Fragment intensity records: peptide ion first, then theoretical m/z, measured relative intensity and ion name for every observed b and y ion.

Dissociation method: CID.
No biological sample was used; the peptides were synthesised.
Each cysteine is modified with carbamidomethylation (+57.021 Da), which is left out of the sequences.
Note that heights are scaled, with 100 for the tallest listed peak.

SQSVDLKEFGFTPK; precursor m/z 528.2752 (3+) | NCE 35
173.110, 0.1 (y3++)
216.098, 10.1 (b2)
244.166, 0.8 (y2)
275.155, 0.1 (y5++)
303.130, 1.4 (b3)
345.213, 1.1 (y3)
348.689, 0.7 (y6++)
379.706, 0.2 (b7++)
402.198, 0.5 (b4)
413.211, 0.6 (y7++)
444.227, 0.5 (b8++)
477.258, 1.8 (y8++)
492.282, 1.1 (y4)
517.225, 7.6 (b5)
533.800, 5.8 (y9++)
546.272, 0.2 (b10++)
549.303, 3.7 (y5)
591.314, 3.8 (y10++)
619.806, 0.2 (b11++)
630.309, 0.4 (b6)
640.848, 13.9 (y11++)
670.330, 0.2 (b12++)
684.364, 100.0 (y12++)
696.372, 3.1 (y6)
718.856, 0.2 (b13++)
748.393, 0.6 (y13++)
758.404, 0.4 (b7)
825.414, 5.3 (y7)
887.447, 0.4 (b8)
953.509, 0.2 (y8)
1034.515, 0.1 (b9)
1066.593, 0.1 (y9)
1091.537, 0.1 (b10)
1181.620, 0.1 (y10)

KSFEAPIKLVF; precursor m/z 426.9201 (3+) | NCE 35
166.086, 24.7 (y1)
182.105, 0.1 (b3++)
216.134, 0.2 (b2)
246.626, 1.5 (b4++)
265.155, 0.8 (y2)
282.145, 8.1 (b5++)
310.213, 0.2 (y5++)
330.671, 5.7 (b6++)
358.739, 59.6 (y6++)
363.203, 0.8 (b3)
378.239, 1.2 (y3)
387.213, 0.7 (b7++)
394.257, 4.1 (y7++)
451.261, 0.5 (b8++)
492.245, 13.3 (b4)
506.334, 3.8 (y4)
507.803, 5.8 (b9++)
532.313, 0.1 (y9++)
557.337, 100.0 (b10++)
563.282, 38.4 (b5)
575.829, 0.9 (y10++)
619.418, 3.8 (y5)
660.335, 1.0 (b6)
716.471, 14.5 (y6)
773.419, 2.0 (b7)
787.508, 0.2 (y7)
901.514, 0.2 (b8)

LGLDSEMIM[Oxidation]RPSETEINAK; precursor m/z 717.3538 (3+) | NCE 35
218.150, 1.0 (y2)
223.142, 0.8 (y4++)
284.197, 6.0 (b3)
332.193, 2.4 (y3)
338.187, 0.3 (y6++)
399.224, 11.3 (b4)
402.709, 1.7 (y7++)
445.277, 6.0 (y4)
446.225, 2.8 (y8++)
486.256, 4.0 (b5)
494.751, 3.4 (y9++)
572.801, 33.5 (y10++)
574.320, 10.6 (y5)
581.783, 12.2 (b10++)
615.298, 9.3 (b6)
630.310, 8.3 (b11++)
646.319, 27.0 (y11++)
673.826, 13.8 (b12++)
675.367, 11.9 (y6)
702.861, 37.8 (y12++)
738.347, 5.4 (b13++)
746.339, 5.5 (b7)
768.381, 32.5 (y13++)
804.410, 3.4 (y7)
832.903, 33.0 (y14++)
853.392, 4.2 (b15++)
859.423, 7.1 (b8)
876.419, 93.7 (y15++)
891.442, 2.6 (y8)
933.932, 100.0 (y16++)
966.956, 10.7 (b17++)
988.495, 19.4 (y9)
990.474, 31.6 (y17++)
1006.458, 7.3 (b9)
1018.985, 48.8 (y18++)
1144.596, 0.4 (y10)
1162.559, 0.9 (b10)
1259.612, 0.3 (b11)
1291.631, 0.4 (y11)

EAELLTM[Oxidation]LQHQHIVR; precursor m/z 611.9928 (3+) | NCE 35
175.119, 0.3 (y1)
201.087, 0.9 (b2)
262.669, 0.3 (y4++)
274.187, 0.8 (y2)
326.698, 0.4 (y5++)
330.130, 1.7 (b3)
387.271, 1.7 (y3)
395.228, 5.5 (y6++)
443.214, 1.5 (b4)
459.257, 1.7 (y7++)
524.330, 2.3 (y4)
556.298, 2.1 (b5)
589.317, 15.6 (y9++)
639.840, 100.0 (y10++)
652.389, 1.4 (y5)
657.345, 1.4 (b6)
696.382, 64.4 (y11++)
724.354, 1.0 (b12++)
752.924, 21.6 (y12++)
780.896, 7.7 (b13++)
789.448, 2.8 (y6)
804.381, 0.5 (b7)
817.446, 17.2 (y13++)
830.430, 0.8 (b14++)
852.964, 1.0 (y14++)
917.465, 0.6 (b8)
917.506, 0.6 (y7)
1030.590, 0.2 (y8)
1045.523, 0.3 (b9)
1177.626, 0.1 (y9)
1182.582, 0.1 (b10)
1391.758, 0.1 (y11)

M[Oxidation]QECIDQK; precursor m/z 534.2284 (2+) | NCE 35
252.145, 0.1 (y4++)
275.171, 45.3 (y2)
276.101, 26.3 (b2)
332.160, 1.4 (y5++)
390.198, 47.2 (y3)
405.144, 23.1 (b3)
460.711, 2.9 (y7++)
503.282, 21.1 (y4)
565.174, 11.5 (b4)
663.313, 55.2 (y5)
678.259, 21.2 (b5)
792.356, 72.4 (y6)
793.286, 100.0 (b6)
920.414, 9.4 (y7)
921.344, 13.1 (b7)